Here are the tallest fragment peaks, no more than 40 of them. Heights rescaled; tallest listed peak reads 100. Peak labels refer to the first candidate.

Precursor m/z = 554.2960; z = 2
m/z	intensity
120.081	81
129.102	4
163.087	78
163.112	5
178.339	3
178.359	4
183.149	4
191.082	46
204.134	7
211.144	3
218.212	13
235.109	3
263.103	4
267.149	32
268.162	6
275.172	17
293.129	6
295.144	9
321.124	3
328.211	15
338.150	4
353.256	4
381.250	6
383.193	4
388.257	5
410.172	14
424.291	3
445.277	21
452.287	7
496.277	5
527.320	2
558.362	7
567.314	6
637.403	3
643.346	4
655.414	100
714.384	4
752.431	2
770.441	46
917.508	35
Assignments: [(204.134, "y(2)"), (275.172, "y(3)"), (388.257, "y(4)"), (445.277, "y(5)"), (558.362, "y(6)"), (655.414, "y(7)"), (328.211, "y(7)++"), (770.441, "y(8)"), (917.508, "y(9)"), (191.082, "b(1)"), (338.150, "b(2)"), (129.102, "y(1)-H2O"), (752.431, "y(8)-H2O"), (163.087, "a(1)"), (183.149, "PL-CO internal"), (211.144, "PL internal"), (235.109, "FD-CO internal"), (263.103, "FD internal"), (381.250, "PLGL internal"), (383.193, "DPLG internal"), (452.287, "PLGLA internal"), (120.081, "imm(F)")]
Sequence: [+43.0058]-FFDPLGLAGK
Estimated confidence: probable, 85%
Calculated mass: 1106.5760 Da
Explained intensity: 80%
Bond coverage: 8 of 9
Neutral mass: 1106.577 Da

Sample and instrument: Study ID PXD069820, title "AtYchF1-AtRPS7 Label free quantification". Sample origin: Arabidopsis thaliana. Experimental condition: material: whole seedlings; time: 11 days old. The protein sample was treated with trypsin for digestion. Acquisition: HCD on Orbitrap Fusion Lumos.